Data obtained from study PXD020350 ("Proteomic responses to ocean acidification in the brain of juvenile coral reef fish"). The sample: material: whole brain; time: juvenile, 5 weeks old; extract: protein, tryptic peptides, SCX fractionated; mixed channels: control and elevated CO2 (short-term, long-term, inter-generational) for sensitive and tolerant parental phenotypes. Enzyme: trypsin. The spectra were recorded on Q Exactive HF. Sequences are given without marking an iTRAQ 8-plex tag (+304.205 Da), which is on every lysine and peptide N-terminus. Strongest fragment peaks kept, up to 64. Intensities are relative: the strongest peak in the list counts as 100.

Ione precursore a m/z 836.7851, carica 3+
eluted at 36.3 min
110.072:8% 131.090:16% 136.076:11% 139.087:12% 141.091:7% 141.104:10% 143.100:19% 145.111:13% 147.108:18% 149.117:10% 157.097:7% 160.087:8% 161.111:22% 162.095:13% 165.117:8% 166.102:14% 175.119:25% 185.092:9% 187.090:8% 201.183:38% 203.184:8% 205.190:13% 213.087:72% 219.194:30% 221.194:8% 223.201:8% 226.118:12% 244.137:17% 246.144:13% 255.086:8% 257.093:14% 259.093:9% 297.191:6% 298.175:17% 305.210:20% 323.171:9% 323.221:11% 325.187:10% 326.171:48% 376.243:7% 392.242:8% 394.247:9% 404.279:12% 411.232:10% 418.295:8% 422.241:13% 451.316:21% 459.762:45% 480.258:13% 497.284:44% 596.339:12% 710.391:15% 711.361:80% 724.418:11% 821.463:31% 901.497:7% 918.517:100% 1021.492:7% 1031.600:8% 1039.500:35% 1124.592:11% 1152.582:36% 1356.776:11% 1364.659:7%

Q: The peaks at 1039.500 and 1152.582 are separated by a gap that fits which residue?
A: Measured gap 113.082 versus residue mass 113.084: a match to leucine or isoleucine (L/I).

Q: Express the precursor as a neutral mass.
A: 2507.333 Da, obtained as 3 × (m/z − 1.00728).

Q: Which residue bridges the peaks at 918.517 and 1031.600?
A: The spacing comes out at 113.083. That corresponds to leucine or isoleucine (L/I), residue mass 113.084.

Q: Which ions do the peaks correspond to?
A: 918.517 y(10), 711.361 b(4), 213.087 internal DP, 326.171 internal IPD, 459.762 y(10)(2+), 497.284 y(5), 1152.582 b(9), 1039.500 b(8), 821.463 y(9), 175.119 y(1), 305.210 intact tag, 480.258 y(5)-NH3, 422.241 internal PPGAV, 226.118 internal PGA, 596.339 b(3), 1356.776 y(14), 1124.592 a(9), 411.232 y(9)(2+), 325.187 internal PGAV, 185.092 internal PS, 323.171 internal PPGA, 1031.600 y(11), 392.242 b(1), 1021.492 b(8)-H2O, 1364.659 b(11), 157.097 internal PS-CO, 901.497 y(10)-NH3

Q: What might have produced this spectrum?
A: {"SGFDPSSGIPDILPPGAVPPGAR": "99%"}